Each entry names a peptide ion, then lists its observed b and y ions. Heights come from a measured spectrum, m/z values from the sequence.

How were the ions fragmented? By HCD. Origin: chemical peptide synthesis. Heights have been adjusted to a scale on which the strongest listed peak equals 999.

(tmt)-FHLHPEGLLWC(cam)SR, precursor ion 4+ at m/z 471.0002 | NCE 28
• 175.119: 60 [y1]
• 211.594: 20 [y3++]
• 262.151: 150 [y2]
• 304.634: 100 [y4++]
• 349.857: 20 [b7+++]
• 361.176: 30 [y5++]
• 382.724: 110 [b4++]
• 422.182: 689 [y3]
• 431.250: 20 [b5++]
• 495.772: 100 [b6++]
• 514.298: 50 [b2]
• 524.282: 689 [b7++]
• 580.824: 999 [b8++]
• 608.261: 629 [y4]
• 627.382: 110 [b3]
• 637.366: 360 [b9++]
• 721.345: 50 [y5]
• 764.440: 280 [b4]

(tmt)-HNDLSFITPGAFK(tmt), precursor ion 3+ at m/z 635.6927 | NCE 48
• 184.118: 30 [b1++]
• 241.140: 130 [b2++]
• 298.653: 999 [b3++]
• 355.195: 70 [b4++]
• 367.229: 380 [b1]
• 374.731: 40 [y5++]
• 376.276: 470 [y1]
• 398.711: 110 [b5++]
• 481.272: 160 [b2]
• 523.344: 350 [y2]
• 594.381: 190 [y3]
• 596.299: 959 [b3]
• 651.403: 450 [y4]
• 709.383: 200 [b4]
• 748.456: 300 [y5]
• 796.415: 250 [b5]
• 849.503: 20 [y6]
• 943.484: 70 [b6]

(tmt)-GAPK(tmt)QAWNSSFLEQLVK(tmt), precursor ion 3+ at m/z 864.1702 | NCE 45
• 120.081: 250 [immonium F]
• 287.192: 310 [b1]
• 358.229: 420 [b2]
• 376.276: 999 [y1]
• 406.773: 110 [b4++]
• 470.803: 400 [b5++]
• 475.344: 519 [y2]
• 506.321: 370 [b6++]
• 588.428: 240 [y3]
• 599.361: 200 [b7++]
• 640.377: 10 [y9++]
• 656.382: 440 [b8++]
• 699.898: 280 [b9++]
• 716.487: 130 [y4]
• 743.414: 260 [b10++]
• 812.539: 130 [b4]
• 816.949: 120 [b11++]
• 845.529: 120 [y5]
• 873.491: 50 [b12++]
• 938.012: 50 [b13++]
• 940.598: 130 [b5]
• 958.613: 60 [y6]
• 1011.635: 130 [b6]
• 1105.682: 30 [y7]
• 1197.714: 40 [b7]
• 1311.757: 60 [b8]

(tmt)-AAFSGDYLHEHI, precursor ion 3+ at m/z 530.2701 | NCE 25
• 132.102: 220 [y1]
• 268.135: 200 [y4++]
• 269.161: 200 [y2]
• 301.207: 50 [b1]
• 324.677: 200 [y5++]
• 372.244: 260 [b2]
• 398.203: 200 [y3]
• 406.208: 519 [y6++]
• 463.722: 100 [y7++]
• 492.233: 220 [y8++]
• 519.313: 509 [b3]
• 535.262: 859 [y4]
• 535.749: 210 [y9++]
• 596.303: 210 [b9++]
• 606.345: 220 [b4]
• 648.346: 430 [y5]
• 660.825: 430 [b10++]
• 663.366: 180 [b5]
• 729.354: 919 [b11++]
• 778.393: 999 [b6]
• 811.410: 150 [y6]
• 926.437: 60 [y7]
• 941.457: 340 [b7]
• 983.458: 90 [y8]
• 1054.541: 120 [b8]
• 1070.490: 30 [y9]

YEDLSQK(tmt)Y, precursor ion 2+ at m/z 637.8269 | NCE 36
• 182.081: 190 [y1]
• 293.113: 450 [b2]
• 408.140: 619 [b3]
• 539.339: 450 [y2]
• 556.295: 210 [y7++]
• 667.398: 290 [y3]
• 754.430: 999 [y4]
• 867.514: 230 [y5]
• 982.541: 400 [y6]

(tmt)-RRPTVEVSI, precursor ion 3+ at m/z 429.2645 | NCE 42
• 132.102: 330 [y1]
• 219.134: 160 [y2]
• 271.690: 30 [b2++]
• 370.740: 70 [b4++]
• 386.271: 40 [b1]
• 420.274: 130 [b5++]
• 484.796: 999 [b6++]
• 534.330: 60 [b7++]
• 542.372: 20 [b2]
• 839.541: 10 [b5]
• 968.584: 20 [b6]

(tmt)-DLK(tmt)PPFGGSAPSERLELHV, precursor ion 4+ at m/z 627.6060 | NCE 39
• 118.086: 30 [y1]
• 255.145: 300 [y2]
• 345.197: 170 [b1]
• 368.229: 40 [y3]
• 383.732: 10 [y6++]
• 408.273: 669 [b3++]
• 456.800: 130 [b4++]
• 458.281: 70 [b2]
• 540.296: 40 [y9++]
• 578.860: 170 [b6++]
• 607.371: 80 [b7++]
• 610.356: 10 [y5]
• 633.356: 120 [b14+++]
• 635.882: 150 [b8++]
• 671.051: 60 [b15+++]
• 679.398: 220 [b9++]
• 714.065: 999 [b16+++]
• 714.916: 160 [b10++]
• 751.760: 270 [b17+++]
• 766.457: 10 [y6]
• 797.446: 50 [b18+++]
• 806.959: 20 [b12++]
• 815.539: 60 [b3]
• 846.939: 30 [y16++]
• 871.480: 30 [b13++]
• 982.532: 20 [y8]
• 1070.594: 30 [b16++]
• 1079.584: 90 [y9]
• 1150.621: 10 [y10]
• 1294.675: 10 [y12]
• 1351.696: 20 [y13]
• 1498.765: 10 [y14]

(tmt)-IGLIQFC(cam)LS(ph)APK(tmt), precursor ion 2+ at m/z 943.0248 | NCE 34
• 343.254: 320 [b1]
• 376.276: 380 [y1]
• 400.276: 240 [b2]
• 473.328: 999 [y2]
• 513.360: 529 [b3]
• 544.366: 210 [y3]
• 626.444: 410 [b4]
• 754.502: 400 [b5]
• 901.571: 160 [b6]
• 1061.602: 110 [b7]
• 1174.686: 60 [b8]

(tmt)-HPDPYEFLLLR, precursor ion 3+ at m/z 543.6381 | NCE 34
• 175.119: 100 [y1]
• 184.118: 20 [b1++]
• 232.645: 10 [b2++]
• 288.203: 70 [y2]
• 290.158: 999 [b3++]
• 331.223: 30 [y5++]
• 338.684: 230 [b4++]
• 367.229: 679 [b1]
• 401.287: 180 [y3]
• 420.216: 80 [b5++]
• 464.282: 10 [b2]
• 484.737: 180 [b6++]
• 514.371: 230 [y4]
• 525.803: 200 [y8++]
• 558.272: 50 [b7++]
• 579.309: 829 [b3]
• 661.440: 420 [y5]
• 676.362: 50 [b4]
• 790.482: 450 [y6]
• 839.425: 40 [b5]
• 953.545: 200 [y7]
• 968.468: 30 [b6]
• 1050.598: 290 [y8]
• 1115.536: 10 [b7]
• 1165.625: 10 [y9]

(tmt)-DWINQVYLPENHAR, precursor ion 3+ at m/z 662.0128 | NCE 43
• 175.119: 400 [y1]
• 246.156: 120 [y2]
• 249.133: 10 [y4++]
• 345.197: 689 [b1]
• 362.180: 100 [y6++]
• 383.215: 90 [y3]
• 497.258: 250 [y4]
• 531.276: 999 [b2]
• 626.300: 110 [y5]
• 644.361: 589 [b3]
• 723.353: 539 [y6]
• 758.403: 400 [b4]
• 836.437: 90 [y7]
• 886.462: 330 [b5]
• 985.530: 50 [b6]
• 999.501: 160 [y8]
• 1098.569: 20 [y9]
• 1148.594: 20 [b7]

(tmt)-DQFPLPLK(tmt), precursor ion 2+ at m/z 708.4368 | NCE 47
• 345.197: 999 [b1]
• 376.276: 549 [y1]
• 473.256: 759 [b2]
• 489.360: 120 [y2]
• 586.413: 619 [y3]
• 620.324: 310 [b3]
• 699.497: 50 [y4]
• 717.377: 110 [b4]
• 796.549: 50 [y5]
• 830.461: 60 [b5]

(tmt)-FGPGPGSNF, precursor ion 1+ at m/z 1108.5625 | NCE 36
• 280.129: 40 [y2]
• 367.161: 30 [y3]
• 377.239: 749 [b1]
• 424.183: 20 [y4]
• 434.260: 999 [b2]
• 521.235: 440 [y5]
• 531.313: 140 [b3]
• 578.257: 140 [y6]
• 588.334: 649 [b4]
• 675.310: 330 [y7]
• 685.387: 20 [b5]
• 732.331: 160 [y8]
• 742.409: 170 [b6]
• 829.441: 120 [b7]
• 943.484: 170 [b8]